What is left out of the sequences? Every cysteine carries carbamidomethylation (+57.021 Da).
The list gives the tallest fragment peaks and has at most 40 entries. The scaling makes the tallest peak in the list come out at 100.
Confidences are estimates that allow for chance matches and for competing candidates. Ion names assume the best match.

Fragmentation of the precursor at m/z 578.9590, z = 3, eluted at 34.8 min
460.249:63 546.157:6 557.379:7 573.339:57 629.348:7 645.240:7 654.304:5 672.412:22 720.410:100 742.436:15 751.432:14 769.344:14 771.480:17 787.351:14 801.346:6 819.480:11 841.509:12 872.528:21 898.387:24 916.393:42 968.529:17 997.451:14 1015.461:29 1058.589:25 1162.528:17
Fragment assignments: 460.249 y4, 573.339 y5, 720.410 y6, 819.480 y7, 787.351 b7, 916.393 b8, 1015.461 b9, 1162.528 b10, 654.304 b6-H2O, 769.344 b7-H2O, 898.387 b8-H2O, 997.451 b9-H2O
Possible identities:
1) EKIN[Deamidated]GEDEVFIGDIR	80%
Precursor neutral mass: 1733.855 Da

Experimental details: Derived from Arabidopsis thaliana. Sample conditions: strain: Col-0; time: 2.5 weeks growth; medium: soil, 16 hour photoperiod. Enzymatic digestion was performed using trypsin. Run on Q Exactive.